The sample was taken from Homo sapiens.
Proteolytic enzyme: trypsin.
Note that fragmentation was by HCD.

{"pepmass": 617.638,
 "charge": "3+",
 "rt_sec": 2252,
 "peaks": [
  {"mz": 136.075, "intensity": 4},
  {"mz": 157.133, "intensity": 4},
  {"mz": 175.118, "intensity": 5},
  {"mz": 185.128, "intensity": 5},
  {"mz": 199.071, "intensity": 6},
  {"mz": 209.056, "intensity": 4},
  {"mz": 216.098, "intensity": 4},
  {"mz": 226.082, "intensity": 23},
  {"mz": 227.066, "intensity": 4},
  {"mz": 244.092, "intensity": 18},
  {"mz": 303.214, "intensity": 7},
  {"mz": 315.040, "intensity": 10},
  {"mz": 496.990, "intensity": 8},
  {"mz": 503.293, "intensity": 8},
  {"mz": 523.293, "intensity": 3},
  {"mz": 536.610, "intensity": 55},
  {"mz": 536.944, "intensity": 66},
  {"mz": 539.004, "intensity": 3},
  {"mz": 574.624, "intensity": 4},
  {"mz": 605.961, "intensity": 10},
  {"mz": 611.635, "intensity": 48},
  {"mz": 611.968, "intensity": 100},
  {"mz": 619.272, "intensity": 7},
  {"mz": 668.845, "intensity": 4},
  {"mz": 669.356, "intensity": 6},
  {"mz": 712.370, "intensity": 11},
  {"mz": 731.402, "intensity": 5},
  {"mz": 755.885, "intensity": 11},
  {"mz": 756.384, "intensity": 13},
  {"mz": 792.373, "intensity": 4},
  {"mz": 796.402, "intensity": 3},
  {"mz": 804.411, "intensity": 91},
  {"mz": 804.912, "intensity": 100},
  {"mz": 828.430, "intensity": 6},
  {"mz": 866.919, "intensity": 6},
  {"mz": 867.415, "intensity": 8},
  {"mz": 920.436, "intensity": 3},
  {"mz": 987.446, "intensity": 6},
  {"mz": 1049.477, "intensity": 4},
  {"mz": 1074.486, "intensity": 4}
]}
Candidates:
- ENPSSQYWKEVAEKR (prob. 0.99)
Mods: none; Matched intensity: 84%; Bonds covered: 9 of 14; Taxon: Homo sapiens; Observed mass: 1849.892 Da; Stretches of unproven order: S5-Y7, W8-K9, E10-V11, A12-E13
Labelled peaks:
611.968,precursor-NH3³⁺
804.912,y13²⁺ isotope
804.411,y13²⁺
536.944,y13³⁺ isotope
536.610,y13³⁺
611.635,precursor-H2O³⁺
226.082,b2-H2O
244.092,b2
756.384,y12²⁺ isotope
712.370,y11²⁺
755.885,y12²⁺
503.293,y4
303.214,y2
731.402,y6
175.118,y1
227.066,b2-NH3
136.075,Imm-Y
216.098,a2
574.624,y14³⁺
523.293,y8²⁺